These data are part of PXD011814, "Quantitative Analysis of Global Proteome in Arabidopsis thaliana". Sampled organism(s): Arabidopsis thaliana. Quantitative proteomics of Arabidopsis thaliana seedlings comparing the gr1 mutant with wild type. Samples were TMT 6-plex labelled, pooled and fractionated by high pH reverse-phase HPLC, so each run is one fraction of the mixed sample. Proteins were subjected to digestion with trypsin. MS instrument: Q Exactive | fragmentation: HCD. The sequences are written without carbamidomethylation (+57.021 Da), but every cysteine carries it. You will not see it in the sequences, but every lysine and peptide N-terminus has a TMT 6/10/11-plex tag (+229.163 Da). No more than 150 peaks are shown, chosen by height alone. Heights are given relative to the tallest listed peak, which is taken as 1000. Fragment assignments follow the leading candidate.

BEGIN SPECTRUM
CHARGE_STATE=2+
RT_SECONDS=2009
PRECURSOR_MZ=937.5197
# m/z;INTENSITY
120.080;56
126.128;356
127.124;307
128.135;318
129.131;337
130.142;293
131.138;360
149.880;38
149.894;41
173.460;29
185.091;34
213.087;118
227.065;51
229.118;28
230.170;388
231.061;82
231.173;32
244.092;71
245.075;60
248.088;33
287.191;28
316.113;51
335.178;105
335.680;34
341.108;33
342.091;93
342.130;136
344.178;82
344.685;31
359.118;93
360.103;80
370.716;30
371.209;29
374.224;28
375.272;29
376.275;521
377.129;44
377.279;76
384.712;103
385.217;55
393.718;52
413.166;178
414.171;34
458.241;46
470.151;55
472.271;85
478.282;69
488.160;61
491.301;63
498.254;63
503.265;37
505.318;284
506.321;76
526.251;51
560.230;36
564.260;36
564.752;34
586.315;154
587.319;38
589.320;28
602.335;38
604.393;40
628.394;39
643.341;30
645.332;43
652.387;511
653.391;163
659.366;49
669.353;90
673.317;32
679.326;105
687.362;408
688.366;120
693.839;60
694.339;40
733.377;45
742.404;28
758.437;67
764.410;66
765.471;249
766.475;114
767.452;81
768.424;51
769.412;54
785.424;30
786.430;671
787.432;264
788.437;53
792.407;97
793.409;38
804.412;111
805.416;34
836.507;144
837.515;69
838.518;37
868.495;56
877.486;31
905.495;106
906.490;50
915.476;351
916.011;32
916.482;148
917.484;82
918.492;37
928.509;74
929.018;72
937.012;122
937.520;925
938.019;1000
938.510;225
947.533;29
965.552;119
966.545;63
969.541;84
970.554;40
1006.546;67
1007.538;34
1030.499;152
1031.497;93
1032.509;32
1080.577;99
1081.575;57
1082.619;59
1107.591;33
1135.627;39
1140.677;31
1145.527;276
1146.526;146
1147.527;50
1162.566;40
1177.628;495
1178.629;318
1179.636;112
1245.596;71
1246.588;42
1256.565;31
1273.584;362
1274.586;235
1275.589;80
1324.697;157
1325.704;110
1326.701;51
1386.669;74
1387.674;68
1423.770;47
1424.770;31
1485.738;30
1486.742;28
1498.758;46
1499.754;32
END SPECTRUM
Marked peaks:
126.128  tag reporter
127.124  tag reporter
128.135  tag reporter
129.131  tag reporter
130.142  tag reporter
131.138  tag reporter
230.170  whole tag
231.173  whole tag+i
287.191  b1
374.224  b2
376.275  y1
377.279  y1+i
491.301  y2
604.393  y3
679.326  b4
742.404  y10-NH3(2+)
764.410  a5
767.452  y4
785.424  y11-H2O(2+)
792.407  b5
793.409  b5+i
868.495  y5
905.495  b6
906.490  b6+i
928.509  parent-H2O(2+)
929.018  parent-H2O(2+)+i
937.520  parent(2+)
938.019  parent(2+)+i
969.541  y6
1006.546  b7
1082.619  y7
1107.591  b8
1498.758  b11
1499.754  b11+i
Suggested sequence: GSSW[Dioxidation]LLTTYLDK
Match confidence: 90%
Next best: n/a
Mods: dioxidation on W4; Theoretical neutral mass: 1873.0239 Da; Matched intensity: 35%; Bond coverage: 10 of 11; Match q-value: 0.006; Protein match: Probable plastid-lipid-associated protein 3, chloroplastic (PAP3, O82291); Protein's organism: Arabidopsis thaliana; Measured neutral mass: 1873.025 Da